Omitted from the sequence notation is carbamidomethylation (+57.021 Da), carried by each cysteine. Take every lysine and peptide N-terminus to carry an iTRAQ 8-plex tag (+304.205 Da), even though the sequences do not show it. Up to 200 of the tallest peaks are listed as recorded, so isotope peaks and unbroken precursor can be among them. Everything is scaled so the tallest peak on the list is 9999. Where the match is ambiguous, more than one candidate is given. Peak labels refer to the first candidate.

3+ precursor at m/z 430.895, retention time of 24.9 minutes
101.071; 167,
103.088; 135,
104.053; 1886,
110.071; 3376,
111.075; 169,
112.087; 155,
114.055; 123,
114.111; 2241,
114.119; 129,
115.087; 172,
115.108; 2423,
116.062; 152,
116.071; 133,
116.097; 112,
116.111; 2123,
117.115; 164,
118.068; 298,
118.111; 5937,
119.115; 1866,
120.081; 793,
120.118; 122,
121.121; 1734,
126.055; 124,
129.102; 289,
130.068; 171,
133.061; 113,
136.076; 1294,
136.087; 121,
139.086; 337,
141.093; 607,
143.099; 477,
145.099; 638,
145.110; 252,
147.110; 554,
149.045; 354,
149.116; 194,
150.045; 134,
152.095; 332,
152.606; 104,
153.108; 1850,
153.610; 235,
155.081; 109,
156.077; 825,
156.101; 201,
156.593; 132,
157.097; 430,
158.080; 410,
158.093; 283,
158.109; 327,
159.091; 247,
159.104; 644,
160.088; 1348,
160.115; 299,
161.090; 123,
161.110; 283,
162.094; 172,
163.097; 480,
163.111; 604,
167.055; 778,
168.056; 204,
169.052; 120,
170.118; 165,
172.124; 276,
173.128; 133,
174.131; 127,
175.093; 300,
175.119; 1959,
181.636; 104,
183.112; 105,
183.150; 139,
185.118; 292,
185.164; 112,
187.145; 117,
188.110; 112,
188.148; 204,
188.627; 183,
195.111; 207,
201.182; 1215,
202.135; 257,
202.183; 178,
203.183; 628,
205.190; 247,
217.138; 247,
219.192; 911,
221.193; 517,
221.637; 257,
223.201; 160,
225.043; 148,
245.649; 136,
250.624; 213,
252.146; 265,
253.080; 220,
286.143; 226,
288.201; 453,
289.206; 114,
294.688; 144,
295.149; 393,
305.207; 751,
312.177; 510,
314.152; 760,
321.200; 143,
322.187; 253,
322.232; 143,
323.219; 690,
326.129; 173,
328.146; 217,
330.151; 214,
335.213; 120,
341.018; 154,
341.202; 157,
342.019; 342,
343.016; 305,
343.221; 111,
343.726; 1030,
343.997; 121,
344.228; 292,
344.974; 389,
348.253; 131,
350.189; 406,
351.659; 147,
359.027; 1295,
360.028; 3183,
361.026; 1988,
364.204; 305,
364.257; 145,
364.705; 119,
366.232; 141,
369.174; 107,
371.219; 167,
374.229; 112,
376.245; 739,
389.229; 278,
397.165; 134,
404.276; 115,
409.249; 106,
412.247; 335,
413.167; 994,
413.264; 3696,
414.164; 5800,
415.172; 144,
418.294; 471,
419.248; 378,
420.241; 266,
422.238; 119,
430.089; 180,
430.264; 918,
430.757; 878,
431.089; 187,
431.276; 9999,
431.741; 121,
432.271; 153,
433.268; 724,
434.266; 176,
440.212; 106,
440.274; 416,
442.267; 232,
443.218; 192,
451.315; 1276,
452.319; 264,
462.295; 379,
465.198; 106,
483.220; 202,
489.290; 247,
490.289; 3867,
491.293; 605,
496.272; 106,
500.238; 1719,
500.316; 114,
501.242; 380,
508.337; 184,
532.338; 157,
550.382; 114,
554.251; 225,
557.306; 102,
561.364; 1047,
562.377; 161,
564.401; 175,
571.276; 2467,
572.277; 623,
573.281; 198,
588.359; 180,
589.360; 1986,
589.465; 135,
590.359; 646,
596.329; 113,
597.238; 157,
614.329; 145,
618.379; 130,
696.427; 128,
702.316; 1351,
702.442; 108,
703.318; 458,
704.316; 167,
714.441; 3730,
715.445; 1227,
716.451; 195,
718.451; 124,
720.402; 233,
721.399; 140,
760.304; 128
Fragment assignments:
m/z 104.053: imm. M
m/z 110.071: imm. H
m/z 111.075: imm. H isotope
m/z 112.087: imm. R-NH3
m/z 114.111: reporter ion
m/z 114.119: reporter ion
m/z 115.108: reporter ion
m/z 116.111: reporter ion
m/z 117.115: reporter ion
m/z 118.111: reporter ion
m/z 119.115: reporter ion
m/z 120.118: reporter ion
m/z 121.121: reporter ion
m/z 156.593: y2^2
m/z 158.093: y1-NH3
m/z 175.119: y1
m/z 250.624: y4^2
m/z 286.143: y5^2
m/z 295.149: y2-NH3
m/z 312.177: y2
m/z 326.129: int GMH
m/z 348.253: a1
m/z 351.659: y6^2
m/z 376.245: b1
m/z 397.165: int AGMH
m/z 433.268: b2
m/z 443.218: y3
m/z 462.295: a3
m/z 490.289: b3
m/z 491.293: b3 isotope
m/z 500.238: y4
m/z 501.242: y4 isotope
m/z 554.251: y5-NH3
m/z 561.364: a4
m/z 571.276: y5
m/z 572.277: y5 isotope
m/z 573.281: y5 2nd isotope
m/z 589.360: b4
m/z 590.359: b4 isotope
m/z 702.316: y6
m/z 703.318: y6 isotope
m/z 704.316: y6 2nd isotope
m/z 720.402: b5
Best hit: AGGVMAGMHR (confidence 99%)
PTMs: only the fixed ones
Formula: C46[13C]7H91N18[15N]O14S2
Calculated monoisotopic mass: 1289.6640 Da
Intensity explained: 37%
Bonds covered: 9 of 9
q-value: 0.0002
Protein: Putative aminopeptidase W07G4.4 (C7M84_016655, A0A3R7M2D5)
Residues: 186-195
Observed mass: 1289.663 Da

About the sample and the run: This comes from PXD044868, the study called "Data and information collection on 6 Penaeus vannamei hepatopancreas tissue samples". The sample analysed here came from Penaeus vannamei. Conditions of this sample: material: hepatopancreas; treatment: white spot syndrome virus infection; time: 12 h post infection. The protein sample was treated with trypsin for digestion. The instrument in this experiment was Q Exactive HF.